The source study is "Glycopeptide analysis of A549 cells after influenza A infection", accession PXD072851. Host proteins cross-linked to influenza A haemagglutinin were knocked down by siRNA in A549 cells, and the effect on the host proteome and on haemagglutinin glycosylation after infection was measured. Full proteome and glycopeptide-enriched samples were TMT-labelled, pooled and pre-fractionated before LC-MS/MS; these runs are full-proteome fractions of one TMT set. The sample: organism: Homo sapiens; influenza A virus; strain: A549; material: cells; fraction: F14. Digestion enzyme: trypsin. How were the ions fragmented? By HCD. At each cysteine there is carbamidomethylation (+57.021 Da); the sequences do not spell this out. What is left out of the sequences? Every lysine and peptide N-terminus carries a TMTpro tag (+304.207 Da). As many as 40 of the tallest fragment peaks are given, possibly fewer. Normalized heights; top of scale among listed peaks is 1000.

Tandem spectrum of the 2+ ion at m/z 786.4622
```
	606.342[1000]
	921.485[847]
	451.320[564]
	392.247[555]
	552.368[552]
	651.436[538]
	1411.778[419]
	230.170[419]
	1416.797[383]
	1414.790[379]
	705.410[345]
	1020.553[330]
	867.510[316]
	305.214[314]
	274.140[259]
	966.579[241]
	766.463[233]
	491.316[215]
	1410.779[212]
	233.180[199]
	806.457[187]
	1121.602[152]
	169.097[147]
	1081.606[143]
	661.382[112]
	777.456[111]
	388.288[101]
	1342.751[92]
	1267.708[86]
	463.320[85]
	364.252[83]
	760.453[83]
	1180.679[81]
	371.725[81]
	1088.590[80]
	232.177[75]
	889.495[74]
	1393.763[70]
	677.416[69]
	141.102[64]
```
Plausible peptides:
- SVDVTDVTK (firm)
Formula: C56[13C]14H120N12[15N]4O23 | Calculated mass: 1570.9063 Da | Precursor error: +2.2 ppm | Intensity explained: 68% | Protein: Lysine-specific demethylase PHF2 (PHF2, O75151) | Residues: 158-166 | Taxon: Homo sapiens | Observed mass: 1570.910 Da | Residues the ladder does not order: none
Matched peaks:
305.214 → whole tag
364.252 → a1
392.247 → b1
451.320 → y1
463.320 → a2
491.316 → b2
552.368 → y2
606.342 → b3
651.436 → y3
677.416 → a4
705.410 → b4
766.463 → y4
777.456 → prec-H2O++
806.457 → b5
867.510 → y5
921.485 → b6
966.579 → y6
1020.553 → b7
1081.606 → y7
1121.602 → b8
1180.679 → y8